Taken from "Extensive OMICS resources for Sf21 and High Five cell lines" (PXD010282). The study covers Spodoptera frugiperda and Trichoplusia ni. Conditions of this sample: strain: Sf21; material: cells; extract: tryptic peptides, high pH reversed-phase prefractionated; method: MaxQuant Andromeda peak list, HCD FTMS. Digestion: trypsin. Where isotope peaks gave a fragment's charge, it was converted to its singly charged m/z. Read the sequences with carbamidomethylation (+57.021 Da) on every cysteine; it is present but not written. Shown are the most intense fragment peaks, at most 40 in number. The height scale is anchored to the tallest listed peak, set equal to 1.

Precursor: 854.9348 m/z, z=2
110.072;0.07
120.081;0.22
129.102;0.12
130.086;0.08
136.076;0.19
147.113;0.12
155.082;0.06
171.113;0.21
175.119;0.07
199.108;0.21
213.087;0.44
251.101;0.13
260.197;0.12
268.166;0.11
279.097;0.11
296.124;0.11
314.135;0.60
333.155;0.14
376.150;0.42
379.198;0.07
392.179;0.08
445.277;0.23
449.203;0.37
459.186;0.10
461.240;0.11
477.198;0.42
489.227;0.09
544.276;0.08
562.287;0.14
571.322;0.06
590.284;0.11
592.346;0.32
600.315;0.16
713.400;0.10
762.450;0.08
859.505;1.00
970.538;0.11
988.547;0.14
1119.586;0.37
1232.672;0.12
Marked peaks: imm F = 120.081, y1-18 = 129.102, y1-17 = 130.086, imm Y = 136.076, y1 = 147.113, PG internal = 155.082, a2 = 171.113, b2 = 199.108, PD internal = 213.087, DY-28 internal = 251.101, y2 = 260.197, PGI internal = 268.166, DY internal = 279.097, b3-18 = 296.124, b3 = 314.135, FGQ internal = 333.155, PDY internal = 376.150, DYI internal = 392.179, y4 = 445.277, a4 = 449.203, b4-18 = 459.186, b4 = 477.198, a5 = 562.287, b5 = 590.284, y5 = 592.346, PGIFGQ internal = 600.315, y7 = 762.450, y8 = 859.505, y9-18 = 970.538, y9 = 988.547, y10 = 1119.586, y11 = 1232.672
Best candidate: TPDYIMEPGIFGQLK
Reliability: 0.99
Modified residues: none | Elemental formula: C79H121N17O23S | Precursor mass error: +0.5 ppm | Backbone bonds with an ion: 11 of 14 | Neutral mass: 1707.855 Da | Residues the ladder does not order: T1-P2, G9-I10, G12-Q13